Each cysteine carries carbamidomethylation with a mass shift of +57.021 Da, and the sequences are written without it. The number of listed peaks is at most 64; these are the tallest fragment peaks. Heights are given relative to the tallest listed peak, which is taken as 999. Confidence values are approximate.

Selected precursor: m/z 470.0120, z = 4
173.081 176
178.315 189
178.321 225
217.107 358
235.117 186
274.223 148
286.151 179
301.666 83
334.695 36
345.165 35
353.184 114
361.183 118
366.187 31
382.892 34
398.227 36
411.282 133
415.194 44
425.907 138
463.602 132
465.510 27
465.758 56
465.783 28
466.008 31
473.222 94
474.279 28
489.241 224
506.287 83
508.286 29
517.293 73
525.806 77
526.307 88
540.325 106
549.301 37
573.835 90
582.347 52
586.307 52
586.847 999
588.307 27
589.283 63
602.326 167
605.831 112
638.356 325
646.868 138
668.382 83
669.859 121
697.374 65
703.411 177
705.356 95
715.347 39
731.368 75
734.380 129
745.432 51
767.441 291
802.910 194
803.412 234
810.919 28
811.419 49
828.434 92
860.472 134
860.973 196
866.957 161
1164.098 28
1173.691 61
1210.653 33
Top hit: KKHEAGVPVSLELQEGR
Estimated confidence: very high
PTMs: none
Elemental formula: C81H137N25O26
Monoisotopic mass: 1876.0167 Da
Error: +1.2 ppm
Matched intensity: 58%
Precursor neutral mass: 1876.019 Da
Peak assignments:
- 361.183: y3
- 489.241: y4
- 602.326: y5
- 301.666: y5 2+
- 731.368: y6
- 366.187: y6 2+
- 810.919: y15 2+
- 345.165: z3
- 473.222: z4
- 586.307: z5
- 715.347: z6
- 828.434: z7
- 1210.653: z11
- 605.831: z11 2+
- 669.859: z13 2+
- 734.380: z14 2+
- 802.910: z15 2+
- 866.957: z16 2+
- 517.293: b10 2+
- 573.835: b11 2+
- 382.892: b11 3+
- 638.356: b12 2+
- 425.907: b12 3+
- 463.602: b13 3+
- 506.287: b14 3+
- 549.301: b15 3+
- 274.223: c2
- 411.282: c3
- 540.325: c4
- 668.382: c6
- 334.695: c6 2+
- 525.806: c10 2+
- 582.347: c11 2+
- 646.868: c12 2+
- 703.411: c13 2+
- 860.472: c16 2+
- 508.286: b10-H2O 2+
- 465.510: prec-H2O 4+
- 465.758: prec-NH3 4+
- 466.008: prec-NH3 4+ iso1
- 526.307: c10 2+ iso1
- 803.412: z15 2+ iso1
- 811.419: y15 2+ iso1
- 860.973: c16 2+ iso1

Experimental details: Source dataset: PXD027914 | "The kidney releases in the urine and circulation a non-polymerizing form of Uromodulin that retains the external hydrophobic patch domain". The sample: organism: Homo sapiens; method: Orbitrap Fusion Lumos, trypsin digest, EThcD. The proteins underwent trypsin digestion. The fragments were produced by EThcD.